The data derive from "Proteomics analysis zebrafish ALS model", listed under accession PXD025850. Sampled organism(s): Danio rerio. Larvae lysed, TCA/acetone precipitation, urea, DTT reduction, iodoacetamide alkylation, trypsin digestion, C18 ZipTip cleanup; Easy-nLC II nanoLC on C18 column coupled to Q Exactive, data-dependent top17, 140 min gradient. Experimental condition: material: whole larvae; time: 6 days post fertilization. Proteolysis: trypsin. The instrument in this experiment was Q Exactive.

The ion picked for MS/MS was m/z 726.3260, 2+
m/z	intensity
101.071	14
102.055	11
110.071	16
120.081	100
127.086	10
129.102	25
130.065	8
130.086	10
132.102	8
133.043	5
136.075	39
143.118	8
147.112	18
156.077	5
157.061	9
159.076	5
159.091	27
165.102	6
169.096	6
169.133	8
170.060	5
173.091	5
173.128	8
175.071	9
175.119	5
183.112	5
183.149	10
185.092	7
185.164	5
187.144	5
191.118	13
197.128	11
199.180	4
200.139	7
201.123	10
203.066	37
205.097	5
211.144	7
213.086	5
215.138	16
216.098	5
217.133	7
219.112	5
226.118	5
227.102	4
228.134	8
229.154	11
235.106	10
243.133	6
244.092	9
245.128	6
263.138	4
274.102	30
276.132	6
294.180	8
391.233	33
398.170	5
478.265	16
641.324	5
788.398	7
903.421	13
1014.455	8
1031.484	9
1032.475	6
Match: SDAFQDFYSPFK (confidence 99%)
Modifications: none
Formula: C69H90N14O21
Theoretical neutral mass: 1450.6405 Da
Precursor mass error: -2.1 ppm
Intensity explained: 60%
Cleavages seen: 10 of 11
Protein: Syntaxin-binding protein 1 (stxbp1b, A2BGE0)
Residues: 150-161
Protein's organism: Danio rerio
Neutral mass: 1450.637 Da
Residues the ladder does not order: S1-D2
Fragment ions: {"147.112": "y1", "294.180": "y2", "391.233": "y3", "478.265": "y4", "641.324": "y5", "788.398": "y6", "903.421": "y7", "1031.484": "y8", "203.066": "b2", "274.102": "b3", "129.102": "y1-18", "130.086": "y1-17", "1014.455": "y8-17", "175.071": "a2", "185.092": "internal SP", "191.118": "internal AF-28", "216.098": "internal QD-28", "217.133": "internal PF-28", "219.112": "internal AF", "244.092": "internal QD", "245.128": "internal PF", "276.132": "internal FQ", "398.170": "internal FYS", "101.071": "imm(Q)", "120.081": "imm(F)", "136.075": "imm(Y)"}